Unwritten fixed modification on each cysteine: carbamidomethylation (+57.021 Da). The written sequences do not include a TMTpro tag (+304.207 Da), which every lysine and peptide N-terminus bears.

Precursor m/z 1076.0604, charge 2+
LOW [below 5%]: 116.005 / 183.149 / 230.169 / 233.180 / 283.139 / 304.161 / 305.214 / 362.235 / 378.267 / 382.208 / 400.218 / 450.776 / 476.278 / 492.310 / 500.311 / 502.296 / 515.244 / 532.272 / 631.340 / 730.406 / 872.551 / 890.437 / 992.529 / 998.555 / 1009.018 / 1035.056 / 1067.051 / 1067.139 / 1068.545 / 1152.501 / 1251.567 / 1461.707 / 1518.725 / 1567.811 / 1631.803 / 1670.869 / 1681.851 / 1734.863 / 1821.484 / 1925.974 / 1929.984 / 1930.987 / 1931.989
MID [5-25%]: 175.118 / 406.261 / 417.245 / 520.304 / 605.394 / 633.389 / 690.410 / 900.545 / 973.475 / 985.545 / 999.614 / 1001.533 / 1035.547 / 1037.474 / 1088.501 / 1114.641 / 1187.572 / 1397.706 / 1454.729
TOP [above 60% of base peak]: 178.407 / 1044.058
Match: TNLGPIVDM[+15.9949]CVVDLER
ID confidence: 99%
Modifications: oxidation on M9
Elemental formula: C85[13C]7H156N22[15N]2O30S2
Calculated mass: 2150.1036 Da
Explained intensity: 68%
Bond coverage: 14 of 15
Protein match: DNA damage-binding protein 1 (DDB1, Q16531)
Residues: 354-369
Species: Homo sapiens
Residues the ladder does not order: P5-I6
Ions assigned: 175.12 [y1] | 304.16 [y2] | 417.25 [y3] | 532.27 [y4] | 631.34 [y5] | 730.41 [y6] | 890.44 [y7] | 1037.47 [y8] | 1152.50 [y9] | 1251.57 [y10] | 1461.71 [y12] | 1518.73 [y13] | 1631.80 [y14] | 406.26 [b1] | 520.30 [b2] | 633.39 [b3] | 690.41 [b4] | 900.55 [b6] | 999.61 [b7] | 1114.64 [b8] | 1734.86 [b13] | 400.22 [y3-NH3] | 515.24 [y4-NH3] | 973.48 [y8-CH4SO] | 1088.50 [y9-CH4SO] | 1187.57 [y10-CH4SO] | 1397.71 [y12-CH4SO] | 1454.73 [y13-CH4SO] | 1567.81 [y14-CH4SO] | 1681.85 [y15-CH4SO] | 502.30 [b2-H2O] | 1670.87 [b13-CH4SO] | 378.27 [a1] | 492.31 [a2] | 605.39 [a3] | 872.55 [a6] | 1044.06 [p-CH4SO^2] | 1067.05 [p-H2O^2] | 382.21 [internal NLGP] | 305.21 [cleaved tag]

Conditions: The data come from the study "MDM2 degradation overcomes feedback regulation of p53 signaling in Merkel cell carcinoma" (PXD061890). Organism of origin: Homo sapiens. Protein cleavage by trypsin. Data were collected with HCD fragmentation on Orbitrap Fusion Lumos.